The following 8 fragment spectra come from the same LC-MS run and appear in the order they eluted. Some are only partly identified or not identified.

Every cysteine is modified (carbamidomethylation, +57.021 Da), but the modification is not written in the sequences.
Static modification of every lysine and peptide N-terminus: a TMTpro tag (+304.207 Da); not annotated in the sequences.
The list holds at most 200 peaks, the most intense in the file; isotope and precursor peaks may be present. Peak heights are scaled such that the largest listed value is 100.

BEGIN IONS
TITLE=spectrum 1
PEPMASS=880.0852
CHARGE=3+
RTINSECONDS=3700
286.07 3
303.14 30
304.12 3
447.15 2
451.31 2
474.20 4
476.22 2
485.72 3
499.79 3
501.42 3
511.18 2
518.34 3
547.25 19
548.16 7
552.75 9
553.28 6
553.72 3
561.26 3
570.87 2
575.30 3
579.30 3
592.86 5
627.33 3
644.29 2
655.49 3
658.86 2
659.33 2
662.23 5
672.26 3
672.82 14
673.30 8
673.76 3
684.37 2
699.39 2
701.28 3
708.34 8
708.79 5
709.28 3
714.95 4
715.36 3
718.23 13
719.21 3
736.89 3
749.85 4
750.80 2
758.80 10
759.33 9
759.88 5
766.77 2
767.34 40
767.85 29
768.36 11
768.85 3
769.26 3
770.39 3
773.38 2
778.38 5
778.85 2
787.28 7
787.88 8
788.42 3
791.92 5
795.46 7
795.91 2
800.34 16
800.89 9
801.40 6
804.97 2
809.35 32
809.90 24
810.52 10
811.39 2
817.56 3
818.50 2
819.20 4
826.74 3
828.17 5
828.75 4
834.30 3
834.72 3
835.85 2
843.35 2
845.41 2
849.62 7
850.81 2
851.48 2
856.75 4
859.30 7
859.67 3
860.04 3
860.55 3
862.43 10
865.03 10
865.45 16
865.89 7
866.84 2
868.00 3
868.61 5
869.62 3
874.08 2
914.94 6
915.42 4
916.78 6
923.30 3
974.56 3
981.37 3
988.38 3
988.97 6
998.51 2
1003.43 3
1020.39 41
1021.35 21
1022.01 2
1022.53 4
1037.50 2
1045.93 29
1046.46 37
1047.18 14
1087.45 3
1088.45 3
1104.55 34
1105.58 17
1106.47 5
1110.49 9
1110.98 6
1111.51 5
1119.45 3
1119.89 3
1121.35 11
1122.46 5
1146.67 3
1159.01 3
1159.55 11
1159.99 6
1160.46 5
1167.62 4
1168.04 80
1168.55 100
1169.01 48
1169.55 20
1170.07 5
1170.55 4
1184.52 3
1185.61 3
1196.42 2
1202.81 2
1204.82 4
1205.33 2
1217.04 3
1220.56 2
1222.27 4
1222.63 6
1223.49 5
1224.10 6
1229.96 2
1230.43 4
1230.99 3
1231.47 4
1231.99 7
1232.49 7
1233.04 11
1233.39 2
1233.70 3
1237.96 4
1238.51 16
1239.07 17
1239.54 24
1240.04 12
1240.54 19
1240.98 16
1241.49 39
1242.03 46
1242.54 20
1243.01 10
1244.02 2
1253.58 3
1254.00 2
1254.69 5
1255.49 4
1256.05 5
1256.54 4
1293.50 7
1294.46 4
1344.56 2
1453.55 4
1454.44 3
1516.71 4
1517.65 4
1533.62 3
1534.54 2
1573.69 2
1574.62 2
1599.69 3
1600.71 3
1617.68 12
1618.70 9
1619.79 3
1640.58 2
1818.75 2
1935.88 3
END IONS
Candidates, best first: {"GRPGPQ[+0.9840]TWCATTPNFDEDQR": "tentative", "GRPGPQTWCATTPNFDEDQR picked at isotope +1": "doubtful"}
Peak assignments (first sequence): 303.14 is y2, 518.34 is b2, 547.25 is y4, 548.16 is y4 iso1, 662.23 is y5, 718.23 is y12-H2O(2+), 759.33 is b11(2+), 800.89 is b12-H2O(2+), 809.35 is y6, 809.90 is b12(2+), 923.30 is y7, 1020.39 is y8, 1021.35 is y8 iso1, 1046.46 is b16(2+), 1121.35 is y9, 1122.46 is y9 iso1, 1159.55 is b18-H2O(2+), 1168.55 is b18(2+), 1222.63 is y10, 1223.49 is y10 iso1, 1233.04 is b19(2+), 1293.50 is y11, 1294.46 is y11 iso1, 1453.55 is y12, 1454.44 is y12 iso1

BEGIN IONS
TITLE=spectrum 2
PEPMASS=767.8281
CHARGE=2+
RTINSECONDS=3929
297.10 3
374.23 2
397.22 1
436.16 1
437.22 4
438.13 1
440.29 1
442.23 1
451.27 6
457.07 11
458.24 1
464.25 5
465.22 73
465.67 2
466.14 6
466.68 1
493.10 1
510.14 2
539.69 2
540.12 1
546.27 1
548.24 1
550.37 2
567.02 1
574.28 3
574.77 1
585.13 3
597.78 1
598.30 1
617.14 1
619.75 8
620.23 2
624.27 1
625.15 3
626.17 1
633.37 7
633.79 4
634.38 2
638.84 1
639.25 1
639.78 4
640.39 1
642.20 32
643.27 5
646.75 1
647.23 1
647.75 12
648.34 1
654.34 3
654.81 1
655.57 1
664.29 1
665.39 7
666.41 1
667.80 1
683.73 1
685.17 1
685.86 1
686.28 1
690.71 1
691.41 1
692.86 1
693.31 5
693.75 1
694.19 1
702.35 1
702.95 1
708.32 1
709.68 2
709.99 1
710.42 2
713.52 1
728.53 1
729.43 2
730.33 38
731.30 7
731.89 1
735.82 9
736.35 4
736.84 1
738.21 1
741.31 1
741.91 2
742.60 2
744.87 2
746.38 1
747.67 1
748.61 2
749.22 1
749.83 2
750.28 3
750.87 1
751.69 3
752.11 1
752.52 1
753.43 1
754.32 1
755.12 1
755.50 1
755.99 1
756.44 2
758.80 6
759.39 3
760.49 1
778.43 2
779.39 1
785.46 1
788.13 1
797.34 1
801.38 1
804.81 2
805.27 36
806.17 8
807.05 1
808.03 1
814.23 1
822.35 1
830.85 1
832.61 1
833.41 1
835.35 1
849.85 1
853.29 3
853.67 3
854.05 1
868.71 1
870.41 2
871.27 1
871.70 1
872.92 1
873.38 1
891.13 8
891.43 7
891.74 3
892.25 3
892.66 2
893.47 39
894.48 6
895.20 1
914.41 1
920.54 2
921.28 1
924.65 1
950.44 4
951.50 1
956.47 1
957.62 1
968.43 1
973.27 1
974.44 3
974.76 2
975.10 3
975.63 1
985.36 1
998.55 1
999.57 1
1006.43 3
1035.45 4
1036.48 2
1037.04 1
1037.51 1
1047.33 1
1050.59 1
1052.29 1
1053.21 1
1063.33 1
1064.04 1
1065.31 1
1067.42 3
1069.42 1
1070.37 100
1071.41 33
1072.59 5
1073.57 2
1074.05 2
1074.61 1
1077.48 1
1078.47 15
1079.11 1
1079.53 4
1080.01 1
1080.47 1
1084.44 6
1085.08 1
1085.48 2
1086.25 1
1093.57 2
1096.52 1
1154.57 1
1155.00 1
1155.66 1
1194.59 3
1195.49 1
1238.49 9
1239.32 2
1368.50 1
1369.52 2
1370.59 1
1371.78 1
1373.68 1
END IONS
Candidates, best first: {"CPPAYGQCM[+15.9949]M": "leaning", "CPPAYGQCMM[+15.9949]": "doubtful"}
Peak assignments (first sequence): 297.10 is y2, 437.22 is a1, 457.07 is y3, 458.24 is y3 iso1, 465.22 is b1, 585.13 is y4, 625.15 is y5-NH3, 626.17 is y5-NH3 iso1, 642.20 is y5, 643.27 is y5 iso1, 730.33 is b4, 731.30 is b4 iso1, 758.80 is p-H2O(2+), 805.27 is y6, 806.17 is y6 iso1, 893.47 is b5, 894.48 is b5 iso1, 950.44 is b6, 951.50 is b6 iso1, 1070.37 is y9, 1071.41 is y9 iso1, 1078.47 is b7, 1238.49 is b8, 1239.32 is b8 iso1

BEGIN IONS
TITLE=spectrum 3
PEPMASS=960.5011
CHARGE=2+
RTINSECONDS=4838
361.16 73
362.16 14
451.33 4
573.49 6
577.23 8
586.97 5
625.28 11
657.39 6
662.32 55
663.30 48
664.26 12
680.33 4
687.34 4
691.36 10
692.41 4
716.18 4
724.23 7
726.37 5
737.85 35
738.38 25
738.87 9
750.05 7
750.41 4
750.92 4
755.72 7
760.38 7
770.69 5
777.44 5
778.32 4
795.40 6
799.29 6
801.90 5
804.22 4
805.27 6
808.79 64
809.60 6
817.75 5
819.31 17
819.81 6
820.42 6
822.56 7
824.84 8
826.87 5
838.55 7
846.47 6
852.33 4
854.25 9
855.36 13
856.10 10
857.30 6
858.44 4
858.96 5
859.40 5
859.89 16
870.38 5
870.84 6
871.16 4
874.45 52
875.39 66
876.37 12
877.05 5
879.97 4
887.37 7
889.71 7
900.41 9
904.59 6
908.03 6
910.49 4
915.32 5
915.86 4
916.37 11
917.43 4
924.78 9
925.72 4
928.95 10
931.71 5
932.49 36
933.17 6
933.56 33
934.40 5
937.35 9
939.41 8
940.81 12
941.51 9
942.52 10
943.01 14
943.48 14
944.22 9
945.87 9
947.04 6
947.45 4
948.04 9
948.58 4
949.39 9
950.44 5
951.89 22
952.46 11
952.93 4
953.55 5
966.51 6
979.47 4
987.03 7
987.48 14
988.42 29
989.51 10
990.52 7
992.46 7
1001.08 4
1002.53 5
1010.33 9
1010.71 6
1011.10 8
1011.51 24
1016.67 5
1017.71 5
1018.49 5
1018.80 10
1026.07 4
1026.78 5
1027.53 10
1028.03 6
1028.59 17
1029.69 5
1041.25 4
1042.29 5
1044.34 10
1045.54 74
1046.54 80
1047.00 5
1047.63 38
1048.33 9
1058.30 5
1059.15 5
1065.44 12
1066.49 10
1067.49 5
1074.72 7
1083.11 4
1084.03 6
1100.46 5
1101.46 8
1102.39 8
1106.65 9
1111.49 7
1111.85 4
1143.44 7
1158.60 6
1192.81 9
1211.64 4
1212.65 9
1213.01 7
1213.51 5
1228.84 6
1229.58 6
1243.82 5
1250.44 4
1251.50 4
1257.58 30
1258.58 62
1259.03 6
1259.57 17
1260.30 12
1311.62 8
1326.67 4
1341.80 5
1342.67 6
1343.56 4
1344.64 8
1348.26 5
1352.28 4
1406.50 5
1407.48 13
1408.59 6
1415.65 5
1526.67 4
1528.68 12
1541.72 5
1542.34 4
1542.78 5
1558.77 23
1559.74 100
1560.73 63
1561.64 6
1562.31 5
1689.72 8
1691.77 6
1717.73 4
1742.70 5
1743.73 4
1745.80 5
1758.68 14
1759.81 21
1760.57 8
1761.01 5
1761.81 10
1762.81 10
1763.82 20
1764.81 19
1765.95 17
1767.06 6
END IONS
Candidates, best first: {"SNANQILPDSVDWR picked at isotope +1": "confident"}
Modifications: only the fixed ones; Matched intensity: 21%; Residues the ladder does not order: S1-A3, V11-D12, W13-R14
Peak assignments: 361.16 is y2, 362.16 is y2 iso1, 577.23 is b3, 662.32 is y5, 691.36 is b4, 692.41 is b4 iso1, 777.44 is y6, 819.31 is b5, 874.45 is y7, 904.59 is a6, 932.49 is b6, 987.48 is y8, 1027.53 is b7-H2O, 1028.59 is b7-NH3, 1029.69 is b7-NH3 iso1, 1045.54 is b7, 1100.46 is y9, 1257.58 is b9, 1326.67 is b10-H2O, 1342.67 is y11, 1343.56 is y11 iso1, 1344.64 is b10, 1541.72 is b12-NH3, 1558.77 is b12

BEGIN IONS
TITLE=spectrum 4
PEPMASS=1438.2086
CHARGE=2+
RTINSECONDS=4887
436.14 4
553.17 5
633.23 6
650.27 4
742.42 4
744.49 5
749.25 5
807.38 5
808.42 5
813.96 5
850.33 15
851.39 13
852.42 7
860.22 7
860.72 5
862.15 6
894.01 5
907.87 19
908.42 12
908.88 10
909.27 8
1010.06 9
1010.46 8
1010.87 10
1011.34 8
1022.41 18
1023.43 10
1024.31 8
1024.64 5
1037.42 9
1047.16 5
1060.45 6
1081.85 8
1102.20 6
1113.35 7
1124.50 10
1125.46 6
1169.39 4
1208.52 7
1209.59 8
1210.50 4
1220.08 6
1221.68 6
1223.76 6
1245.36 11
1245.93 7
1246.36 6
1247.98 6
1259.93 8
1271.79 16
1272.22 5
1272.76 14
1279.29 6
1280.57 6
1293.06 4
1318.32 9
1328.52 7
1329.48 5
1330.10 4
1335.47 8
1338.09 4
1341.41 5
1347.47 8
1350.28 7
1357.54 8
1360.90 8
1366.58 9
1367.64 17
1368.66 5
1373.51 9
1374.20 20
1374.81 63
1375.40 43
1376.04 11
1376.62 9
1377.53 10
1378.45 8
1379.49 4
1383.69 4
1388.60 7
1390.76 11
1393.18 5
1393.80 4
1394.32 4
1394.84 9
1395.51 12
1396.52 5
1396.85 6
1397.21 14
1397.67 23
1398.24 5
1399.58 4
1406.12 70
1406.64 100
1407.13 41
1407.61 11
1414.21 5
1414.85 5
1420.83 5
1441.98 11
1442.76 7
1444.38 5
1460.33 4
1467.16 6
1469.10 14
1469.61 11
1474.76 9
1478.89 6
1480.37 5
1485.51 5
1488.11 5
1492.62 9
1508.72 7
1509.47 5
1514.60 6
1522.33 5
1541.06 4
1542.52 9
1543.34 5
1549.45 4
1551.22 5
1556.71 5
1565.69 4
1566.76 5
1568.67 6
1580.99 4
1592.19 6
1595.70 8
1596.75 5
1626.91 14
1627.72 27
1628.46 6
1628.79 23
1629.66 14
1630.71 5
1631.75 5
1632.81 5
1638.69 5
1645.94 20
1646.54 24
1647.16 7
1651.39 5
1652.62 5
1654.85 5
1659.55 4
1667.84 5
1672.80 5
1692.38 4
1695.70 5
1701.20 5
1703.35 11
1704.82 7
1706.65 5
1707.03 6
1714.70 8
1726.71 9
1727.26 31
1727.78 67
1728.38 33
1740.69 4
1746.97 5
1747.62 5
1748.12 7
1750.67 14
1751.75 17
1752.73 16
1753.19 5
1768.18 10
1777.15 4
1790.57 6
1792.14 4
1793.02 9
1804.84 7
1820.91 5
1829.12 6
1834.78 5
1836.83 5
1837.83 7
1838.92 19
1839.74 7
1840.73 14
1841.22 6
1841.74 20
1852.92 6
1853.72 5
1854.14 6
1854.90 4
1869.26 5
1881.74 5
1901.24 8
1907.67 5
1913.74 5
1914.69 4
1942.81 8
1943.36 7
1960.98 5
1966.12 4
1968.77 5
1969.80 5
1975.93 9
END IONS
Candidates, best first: {"DIQM[+15.9949]TQSPSSLSASVGDTVTITCR picked at isotope +1": "fairly confident"}
Modifications: oxidation on M4; Matched intensity: 12%; Residues the ladder does not order: D1-M4, T5-Q6, S14-V15, G16-D17, T20-I21, T22-R24
Peak assignments: 436.14 is y3, 650.27 is y5, 749.25 is y6, 808.42 is b4, 850.33 is y7, 1022.41 is y9, 1023.43 is y9 iso1, 1037.42 is b6, 1124.50 is b7, 1125.46 is b7 iso1, 1208.52 is y11, 1221.68 is b8, 1280.57 is a9, 1366.58 is y13, 1367.64 is a10, 1377.53 is b10-H2O, 1395.51 is b10, 1396.52 is b10 iso1, 1508.72 is b11, 1566.76 is y15, 1595.70 is b12, 1596.75 is b12 iso1, 1750.67 is y17, 1751.75 is y17 iso1, 1834.78 is b15-H2O, 1837.83 is y18, 1852.92 is b15, 1853.72 is b15 iso1

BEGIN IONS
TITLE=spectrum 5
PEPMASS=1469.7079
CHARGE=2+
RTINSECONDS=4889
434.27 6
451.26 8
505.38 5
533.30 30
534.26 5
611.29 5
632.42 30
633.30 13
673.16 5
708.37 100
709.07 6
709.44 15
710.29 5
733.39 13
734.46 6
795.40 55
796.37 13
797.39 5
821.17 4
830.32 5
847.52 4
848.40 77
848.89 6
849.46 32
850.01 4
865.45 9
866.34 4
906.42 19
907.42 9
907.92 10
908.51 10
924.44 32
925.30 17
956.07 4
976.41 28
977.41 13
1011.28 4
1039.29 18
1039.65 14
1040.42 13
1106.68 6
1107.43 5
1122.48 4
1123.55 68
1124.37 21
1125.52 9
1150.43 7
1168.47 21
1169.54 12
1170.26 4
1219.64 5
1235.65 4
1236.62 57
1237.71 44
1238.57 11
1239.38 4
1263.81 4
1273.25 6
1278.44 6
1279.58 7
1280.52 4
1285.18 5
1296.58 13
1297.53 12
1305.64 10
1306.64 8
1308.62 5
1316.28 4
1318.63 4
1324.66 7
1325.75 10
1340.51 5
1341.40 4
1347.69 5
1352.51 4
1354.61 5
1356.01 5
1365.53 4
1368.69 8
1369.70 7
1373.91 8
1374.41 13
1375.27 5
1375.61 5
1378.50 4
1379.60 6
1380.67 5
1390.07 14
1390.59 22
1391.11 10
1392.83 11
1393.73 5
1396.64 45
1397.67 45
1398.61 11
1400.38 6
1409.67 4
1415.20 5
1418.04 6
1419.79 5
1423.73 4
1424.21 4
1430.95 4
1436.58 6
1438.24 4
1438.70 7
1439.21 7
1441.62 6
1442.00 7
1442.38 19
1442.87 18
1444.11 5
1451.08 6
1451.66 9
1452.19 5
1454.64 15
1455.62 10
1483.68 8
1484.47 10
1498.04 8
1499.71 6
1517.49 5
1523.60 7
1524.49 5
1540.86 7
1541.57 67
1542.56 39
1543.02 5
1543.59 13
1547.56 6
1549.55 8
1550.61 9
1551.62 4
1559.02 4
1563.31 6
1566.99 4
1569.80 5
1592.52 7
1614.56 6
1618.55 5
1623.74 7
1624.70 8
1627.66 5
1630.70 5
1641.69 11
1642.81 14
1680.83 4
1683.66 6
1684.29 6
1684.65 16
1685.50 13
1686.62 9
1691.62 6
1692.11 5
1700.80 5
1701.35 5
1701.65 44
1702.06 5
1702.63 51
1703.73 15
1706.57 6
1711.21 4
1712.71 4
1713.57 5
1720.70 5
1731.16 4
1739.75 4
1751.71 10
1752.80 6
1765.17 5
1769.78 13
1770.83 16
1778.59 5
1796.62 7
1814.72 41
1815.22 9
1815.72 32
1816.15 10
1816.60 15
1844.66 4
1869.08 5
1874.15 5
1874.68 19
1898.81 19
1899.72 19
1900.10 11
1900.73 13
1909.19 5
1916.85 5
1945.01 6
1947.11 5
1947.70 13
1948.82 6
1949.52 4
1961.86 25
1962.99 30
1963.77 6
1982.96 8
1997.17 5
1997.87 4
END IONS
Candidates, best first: {"EVVTDQFLCSGTQEDESPCK picked at isotope +1": "confident"}
Modifications: only the fixed ones; Matched intensity: 51%; Residues the ladder does not order: E1-V2
Peak assignments: 451.26 is y1, 533.30 is b2, 534.26 is b2 iso1, 611.29 is y2, 632.42 is b3, 633.30 is b3 iso1, 708.37 is y3, 733.39 is b4, 734.46 is b4 iso1, 795.40 is y4, 796.37 is y4 iso1, 830.32 is b5-H2O, 848.40 is b5, 906.42 is y5-H2O, 907.92 is y13(2+), 924.44 is y5, 925.30 is y5 iso1, 976.41 is b6, 977.41 is b6 iso1, 1123.55 is b7, 1124.37 is b7 iso1, 1168.47 is y7, 1169.54 is y7 iso1, 1219.64 is b8-NH3, 1236.62 is b8, 1237.71 is b8 iso1, 1279.58 is y8-NH3, 1280.52 is y8-NH3 iso1, 1296.58 is y8, 1297.53 is y8 iso1, 1368.69 is a9, 1396.64 is b9, 1436.58 is y10-H2O, 1454.64 is y10, 1455.62 is y10 iso1, 1483.68 is b10, 1540.86 is b11, 1541.57 is y11, 1542.56 is y11 iso1, 1623.74 is b12-H2O, 1624.70 is b12-NH3, 1641.69 is b12, 1683.66 is y12-H2O, 1684.65 is y12-NH3, 1685.50 is y12-NH3 iso1, 1701.65 is y12, 1769.78 is b13, 1770.83 is b13 iso1, 1814.72 is y13, 1898.81 is b14, 1899.72 is b14 iso1, 1961.86 is y14, 1962.99 is y14 iso1

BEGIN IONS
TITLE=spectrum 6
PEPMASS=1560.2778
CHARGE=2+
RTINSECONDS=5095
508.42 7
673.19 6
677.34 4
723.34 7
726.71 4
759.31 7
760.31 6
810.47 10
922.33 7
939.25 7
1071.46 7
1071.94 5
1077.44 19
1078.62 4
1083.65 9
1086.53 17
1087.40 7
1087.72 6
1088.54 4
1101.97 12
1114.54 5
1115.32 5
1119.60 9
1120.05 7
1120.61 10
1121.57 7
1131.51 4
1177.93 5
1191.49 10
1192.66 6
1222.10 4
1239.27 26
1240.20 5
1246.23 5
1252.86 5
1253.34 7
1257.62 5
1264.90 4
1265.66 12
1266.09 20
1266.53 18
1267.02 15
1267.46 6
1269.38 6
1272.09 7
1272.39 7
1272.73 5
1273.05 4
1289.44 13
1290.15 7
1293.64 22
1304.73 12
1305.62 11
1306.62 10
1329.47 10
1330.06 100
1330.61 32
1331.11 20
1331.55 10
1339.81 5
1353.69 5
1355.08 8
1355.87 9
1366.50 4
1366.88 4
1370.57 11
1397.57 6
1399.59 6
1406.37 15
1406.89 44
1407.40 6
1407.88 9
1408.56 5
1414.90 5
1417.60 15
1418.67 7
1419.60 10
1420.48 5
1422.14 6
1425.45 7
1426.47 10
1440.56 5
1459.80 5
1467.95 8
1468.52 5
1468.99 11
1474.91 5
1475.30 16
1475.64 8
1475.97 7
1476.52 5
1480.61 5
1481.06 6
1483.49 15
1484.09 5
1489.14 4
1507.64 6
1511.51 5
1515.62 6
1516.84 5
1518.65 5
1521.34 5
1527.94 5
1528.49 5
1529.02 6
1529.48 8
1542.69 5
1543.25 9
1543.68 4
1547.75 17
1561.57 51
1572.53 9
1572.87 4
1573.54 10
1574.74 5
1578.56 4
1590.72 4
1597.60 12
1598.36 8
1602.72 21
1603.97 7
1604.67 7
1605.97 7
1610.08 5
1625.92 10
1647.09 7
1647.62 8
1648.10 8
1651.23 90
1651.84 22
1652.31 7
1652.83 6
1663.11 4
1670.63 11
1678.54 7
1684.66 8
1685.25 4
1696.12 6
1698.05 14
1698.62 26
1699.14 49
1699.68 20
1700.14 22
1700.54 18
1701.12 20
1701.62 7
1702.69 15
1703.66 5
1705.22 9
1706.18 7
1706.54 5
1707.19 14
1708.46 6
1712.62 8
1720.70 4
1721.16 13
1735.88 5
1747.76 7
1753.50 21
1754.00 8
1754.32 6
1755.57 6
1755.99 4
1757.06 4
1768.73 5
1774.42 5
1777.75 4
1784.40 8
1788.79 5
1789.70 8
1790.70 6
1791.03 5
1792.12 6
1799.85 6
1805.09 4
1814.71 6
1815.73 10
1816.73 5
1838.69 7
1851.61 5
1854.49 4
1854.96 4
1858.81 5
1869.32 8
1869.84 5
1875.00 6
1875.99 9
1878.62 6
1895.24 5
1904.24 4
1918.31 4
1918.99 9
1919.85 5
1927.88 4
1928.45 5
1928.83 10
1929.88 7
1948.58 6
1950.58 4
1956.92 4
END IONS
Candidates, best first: {"EIETYHNLLEGGQEDFESSGAGK picked at isotope +1": "leaning", "EIETYHNLLEGGQ[+0.9840]EDFESSGAGK": "doubtful"}
Protein match: Keratin, type I cytoskeletal 9 (KRT9, P35527)
Peak assignments (first sequence): 508.42 is y2, 723.34 is y5, 759.31 is b4-H2O, 810.47 is y6, 1077.44 is b6, 1078.62 is b6 iso1, 1086.53 is y8, 1087.40 is y8 iso1, 1191.49 is b7, 1192.66 is b7 iso1, 1304.73 is b8, 1305.62 is b8 iso1, 1330.61 is y10, 1417.60 is b9, 1418.67 is b9 iso1, 1515.62 is y12, 1572.53 is y13, 1788.79 is b13, 1927.88 is y16

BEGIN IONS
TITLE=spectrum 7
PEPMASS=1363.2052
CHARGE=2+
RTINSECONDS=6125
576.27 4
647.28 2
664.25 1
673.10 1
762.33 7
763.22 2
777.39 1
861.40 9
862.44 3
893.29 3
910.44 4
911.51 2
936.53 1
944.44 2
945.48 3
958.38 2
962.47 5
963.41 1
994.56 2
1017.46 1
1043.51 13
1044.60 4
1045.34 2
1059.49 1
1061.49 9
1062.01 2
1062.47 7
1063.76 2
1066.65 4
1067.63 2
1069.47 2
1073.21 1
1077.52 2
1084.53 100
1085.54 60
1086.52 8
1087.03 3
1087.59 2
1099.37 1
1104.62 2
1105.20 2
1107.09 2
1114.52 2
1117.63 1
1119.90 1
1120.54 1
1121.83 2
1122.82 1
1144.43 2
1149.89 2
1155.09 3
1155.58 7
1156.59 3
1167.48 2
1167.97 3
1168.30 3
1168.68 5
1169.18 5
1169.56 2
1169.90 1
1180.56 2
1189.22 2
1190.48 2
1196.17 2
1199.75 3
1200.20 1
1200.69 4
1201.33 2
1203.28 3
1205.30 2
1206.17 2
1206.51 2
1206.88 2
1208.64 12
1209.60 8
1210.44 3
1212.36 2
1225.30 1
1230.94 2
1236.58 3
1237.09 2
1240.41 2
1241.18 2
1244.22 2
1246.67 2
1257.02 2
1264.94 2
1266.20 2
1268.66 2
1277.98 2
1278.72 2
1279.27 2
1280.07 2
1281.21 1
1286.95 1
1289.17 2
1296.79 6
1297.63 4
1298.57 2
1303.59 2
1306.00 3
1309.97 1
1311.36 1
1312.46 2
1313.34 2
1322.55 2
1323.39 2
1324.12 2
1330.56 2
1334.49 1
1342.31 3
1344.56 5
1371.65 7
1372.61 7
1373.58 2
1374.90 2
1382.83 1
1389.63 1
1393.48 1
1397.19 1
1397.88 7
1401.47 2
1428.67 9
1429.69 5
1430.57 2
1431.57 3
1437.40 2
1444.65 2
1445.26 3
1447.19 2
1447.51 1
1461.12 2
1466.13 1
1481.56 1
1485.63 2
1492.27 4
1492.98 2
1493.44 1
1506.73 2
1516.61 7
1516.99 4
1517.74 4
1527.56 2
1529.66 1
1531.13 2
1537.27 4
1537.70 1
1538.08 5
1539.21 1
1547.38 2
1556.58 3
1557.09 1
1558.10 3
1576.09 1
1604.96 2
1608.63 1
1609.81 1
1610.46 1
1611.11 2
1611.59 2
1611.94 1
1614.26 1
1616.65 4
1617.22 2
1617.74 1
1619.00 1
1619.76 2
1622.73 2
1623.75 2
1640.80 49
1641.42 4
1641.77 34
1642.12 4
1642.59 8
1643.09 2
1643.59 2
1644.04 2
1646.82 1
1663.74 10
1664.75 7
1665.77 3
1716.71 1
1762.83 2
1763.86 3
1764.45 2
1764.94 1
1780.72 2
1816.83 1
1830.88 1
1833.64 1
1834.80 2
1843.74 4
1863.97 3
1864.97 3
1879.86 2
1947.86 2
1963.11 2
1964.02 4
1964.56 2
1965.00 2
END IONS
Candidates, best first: {"EAAADVTVFYGPDPPIITVSSDR picked at isotope +1": "confident"}
Modifications: only the fixed ones; Matched intensity: 46%; Protein match: V-set and immunoglobulin domain containing 10 like (VSIG10L, F7DFE6); Residues the ladder does not order: E1-A3, A4-D5, P12-D13, I16-R23
Peak assignments: 576.27 is b3, 762.33 is b5, 763.22 is b5 iso1, 861.40 is b6, 862.44 is b6 iso1, 944.44 is b7-H2O, 962.47 is b7, 963.41 is b7 iso1, 1043.51 is b8-H2O, 1044.60 is b8-H2O iso1, 1061.49 is b8, 1084.53 is y10, 1085.54 is y10 iso1, 1180.56 is a9, 1190.48 is b9-H2O, 1208.64 is b9, 1209.60 is b9 iso1, 1371.65 is b10, 1372.61 is b10 iso1, 1428.67 is b11, 1429.69 is b11 iso1, 1516.61 is y14, 1640.80 is b13, 1663.74 is y15, 1664.75 is y15 iso1, 1834.80 is b15, 1863.97 is y17, 1864.97 is y17 iso1

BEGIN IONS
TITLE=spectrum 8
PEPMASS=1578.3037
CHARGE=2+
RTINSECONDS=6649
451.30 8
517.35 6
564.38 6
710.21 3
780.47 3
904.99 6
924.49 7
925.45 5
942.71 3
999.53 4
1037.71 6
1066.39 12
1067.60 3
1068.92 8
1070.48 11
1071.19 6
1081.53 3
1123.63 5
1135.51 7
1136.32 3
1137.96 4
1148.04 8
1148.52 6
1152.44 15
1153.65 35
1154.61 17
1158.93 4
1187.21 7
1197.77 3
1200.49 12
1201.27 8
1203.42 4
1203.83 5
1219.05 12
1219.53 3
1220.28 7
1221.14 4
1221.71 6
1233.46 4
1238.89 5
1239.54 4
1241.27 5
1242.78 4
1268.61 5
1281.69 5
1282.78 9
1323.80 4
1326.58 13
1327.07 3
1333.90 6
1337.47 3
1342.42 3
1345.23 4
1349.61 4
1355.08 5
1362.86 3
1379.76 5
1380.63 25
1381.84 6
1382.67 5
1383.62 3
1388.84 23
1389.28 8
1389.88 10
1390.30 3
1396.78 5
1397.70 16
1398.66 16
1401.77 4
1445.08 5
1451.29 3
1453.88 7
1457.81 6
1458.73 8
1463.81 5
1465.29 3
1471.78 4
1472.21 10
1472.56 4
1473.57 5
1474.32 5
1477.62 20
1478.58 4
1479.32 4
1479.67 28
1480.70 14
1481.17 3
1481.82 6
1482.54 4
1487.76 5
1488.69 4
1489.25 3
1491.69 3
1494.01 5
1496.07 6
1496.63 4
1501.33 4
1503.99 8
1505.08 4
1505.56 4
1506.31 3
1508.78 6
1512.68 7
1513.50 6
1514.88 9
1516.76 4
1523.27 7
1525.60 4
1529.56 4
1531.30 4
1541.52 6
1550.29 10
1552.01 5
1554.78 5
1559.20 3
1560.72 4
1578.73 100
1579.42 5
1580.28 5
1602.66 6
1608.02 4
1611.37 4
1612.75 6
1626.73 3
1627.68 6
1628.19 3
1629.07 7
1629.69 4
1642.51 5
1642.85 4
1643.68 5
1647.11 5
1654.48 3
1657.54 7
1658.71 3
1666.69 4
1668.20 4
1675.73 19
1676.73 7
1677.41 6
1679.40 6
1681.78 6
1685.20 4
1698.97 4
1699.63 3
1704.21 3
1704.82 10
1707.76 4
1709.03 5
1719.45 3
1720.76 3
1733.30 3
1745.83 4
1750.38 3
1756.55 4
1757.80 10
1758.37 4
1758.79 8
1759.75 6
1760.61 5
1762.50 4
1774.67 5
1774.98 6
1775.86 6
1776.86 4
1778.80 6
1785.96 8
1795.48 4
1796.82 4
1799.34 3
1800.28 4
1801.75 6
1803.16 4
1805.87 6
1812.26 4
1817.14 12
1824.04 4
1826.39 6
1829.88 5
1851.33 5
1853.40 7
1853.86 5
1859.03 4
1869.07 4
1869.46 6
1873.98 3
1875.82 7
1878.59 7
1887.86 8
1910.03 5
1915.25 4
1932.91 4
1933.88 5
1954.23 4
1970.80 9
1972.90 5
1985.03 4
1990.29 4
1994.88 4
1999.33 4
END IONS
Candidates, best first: {"LVEYDIDEVVYDEDSPYQNIK picked at isotope +1": "confident"}
Modifications: only the fixed ones; Matched intensity: 20%; Residues the ladder does not order: L1-V2, E3-D5, I6-D7, E8-V9, P16-N19
Peak assignments: 451.30 is y1, 517.35 is b2, 564.38 is y2, 924.49 is b5, 925.45 is b5 iso1, 1066.39 is y6, 1152.44 is b7, 1153.65 is y7, 1154.61 is y7 iso1, 1268.61 is y8, 1380.63 is b9, 1397.70 is y9, 1398.66 is y9 iso1, 1479.67 is b10, 1480.70 is b10 iso1, 1512.68 is y10, 1513.50 is y10 iso1, 1642.85 is b11, 1675.73 is y11, 1676.73 is y11 iso1, 1757.80 is b12

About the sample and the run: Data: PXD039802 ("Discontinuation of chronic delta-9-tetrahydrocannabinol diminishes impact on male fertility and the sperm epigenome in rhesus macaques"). Organism: Macaca mulatta. The proteins underwent trypsin digestion. Acquired on Orbitrap Fusion. Low-resolution MS/MS; allow 0.5 m/z on fragment masses.